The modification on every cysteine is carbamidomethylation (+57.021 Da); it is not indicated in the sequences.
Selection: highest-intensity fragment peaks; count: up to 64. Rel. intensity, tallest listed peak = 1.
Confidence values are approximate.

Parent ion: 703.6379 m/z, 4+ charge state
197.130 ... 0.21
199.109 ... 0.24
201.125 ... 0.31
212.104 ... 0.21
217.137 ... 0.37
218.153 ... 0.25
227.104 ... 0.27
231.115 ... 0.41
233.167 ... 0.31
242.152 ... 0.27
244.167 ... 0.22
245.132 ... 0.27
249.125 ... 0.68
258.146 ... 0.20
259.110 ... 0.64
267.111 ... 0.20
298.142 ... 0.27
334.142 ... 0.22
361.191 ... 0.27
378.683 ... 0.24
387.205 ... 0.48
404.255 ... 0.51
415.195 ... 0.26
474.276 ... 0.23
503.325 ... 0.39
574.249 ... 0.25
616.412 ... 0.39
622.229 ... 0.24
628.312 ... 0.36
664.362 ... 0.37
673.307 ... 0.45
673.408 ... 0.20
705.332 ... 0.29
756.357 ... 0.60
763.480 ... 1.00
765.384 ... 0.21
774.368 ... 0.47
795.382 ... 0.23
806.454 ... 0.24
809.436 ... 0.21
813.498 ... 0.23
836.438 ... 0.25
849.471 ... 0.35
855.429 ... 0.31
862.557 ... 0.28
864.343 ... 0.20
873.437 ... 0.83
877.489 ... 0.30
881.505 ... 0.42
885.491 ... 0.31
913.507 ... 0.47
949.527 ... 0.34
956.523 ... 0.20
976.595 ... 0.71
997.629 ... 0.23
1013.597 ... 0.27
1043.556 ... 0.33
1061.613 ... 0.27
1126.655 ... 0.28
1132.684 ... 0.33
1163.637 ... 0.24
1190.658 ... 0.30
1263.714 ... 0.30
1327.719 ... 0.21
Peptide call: SKDDQVTVIGAGVTLHEALAAAEM(ox)LKK
Confidence: firm
Mods: oxidation on M24
Elemental formula: C121H207N33O41S
Backbone bonds with an ion: 11 of 26
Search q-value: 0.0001
Protein match: Transketolase (Tkt, P50137)
Order not fixed by the main ion series: S1-Q5, V6-T7, G12-L15, A18-L19, A21-K27
Explained peaks: 199.11 = b2-NH3; 242.15 = internal IGA; 258.15 = internal GVT; 378.68 = b7-H2O++; 574.25 = b5; 664.36 = y12++; 756.36 = b7-H2O; 774.37 = b7; 806.45 = y7; 849.47 = y16++; 855.43 = b8-H2O; 873.44 = b8; 877.49 = y8; 881.51 = y18-CH4SO++; 913.51 = y18++; 1043.56 = b10; 1061.61 = y10; 1126.66 = y11-CH4SO; 1190.66 = y11; 1263.71 = y12-CH4SO; 1327.72 = y12

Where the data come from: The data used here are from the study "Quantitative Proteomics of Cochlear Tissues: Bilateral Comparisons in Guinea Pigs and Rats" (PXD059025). Species in the dataset: Rattus norvegicus and Cavia porcellus. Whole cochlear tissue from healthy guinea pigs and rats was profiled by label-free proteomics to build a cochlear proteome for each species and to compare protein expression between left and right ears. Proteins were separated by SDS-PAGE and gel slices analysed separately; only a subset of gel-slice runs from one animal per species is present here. Sample details: run type: fraction series; material: cochlea (whole tissue); health: healthy; extract: SDS-PAGE in-gel trypsin digest; fraction: gel slice 4. Proteolysis: trypsin. Spectra were acquired by HCD fragmentation; the instrument was Q Exactive.